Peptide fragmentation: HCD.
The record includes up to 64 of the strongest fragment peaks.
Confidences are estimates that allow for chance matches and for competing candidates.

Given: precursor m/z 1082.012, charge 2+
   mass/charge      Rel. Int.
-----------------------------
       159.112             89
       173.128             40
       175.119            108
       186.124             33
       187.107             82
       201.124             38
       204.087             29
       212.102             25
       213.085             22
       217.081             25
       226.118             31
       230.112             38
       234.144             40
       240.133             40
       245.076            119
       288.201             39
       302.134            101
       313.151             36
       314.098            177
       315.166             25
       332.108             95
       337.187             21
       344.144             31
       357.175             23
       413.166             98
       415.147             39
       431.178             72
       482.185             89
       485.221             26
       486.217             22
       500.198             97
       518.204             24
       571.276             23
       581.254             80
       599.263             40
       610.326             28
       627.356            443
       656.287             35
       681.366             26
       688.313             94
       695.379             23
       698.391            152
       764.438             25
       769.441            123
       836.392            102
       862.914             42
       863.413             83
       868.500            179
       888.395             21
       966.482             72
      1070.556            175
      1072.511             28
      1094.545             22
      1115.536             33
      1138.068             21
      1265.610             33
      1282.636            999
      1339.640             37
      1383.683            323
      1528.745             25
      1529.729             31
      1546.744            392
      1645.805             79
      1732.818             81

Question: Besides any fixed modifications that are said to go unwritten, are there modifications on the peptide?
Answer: No modification to report.

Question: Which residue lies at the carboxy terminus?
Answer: Arginine [R].

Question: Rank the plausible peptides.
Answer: SVDESVYTPDSDVAAPQINR
Confidence: very high

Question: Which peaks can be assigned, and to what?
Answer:
mz,ion
175.119,y1
627.356,y5
698.391,y6
868.500,y8
1070.556,y10
1282.636,y12
1383.683,y13
1546.744,y14
1645.805,y15
187.107,b2
302.134,b3
431.178,b4
518.204,b5
610.326,y5-NH3
681.366,y6-NH3
1265.610,y12-NH3
1528.745,y14-H2O
1529.729,y14-NH3
413.166,b4-H2O
500.198,b5-H2O
599.263,b6-H2O
159.112,a2
213.085,PD internal
217.081,ES internal
226.118,PQ internal
240.133,AAP internal
245.076,DE internal
314.098,DES-H2O internal
332.108,DES internal
344.144,VDE internal
357.175,DVAA internal
415.147,PDSD internal

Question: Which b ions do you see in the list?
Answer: b2, b3, b4 and b5.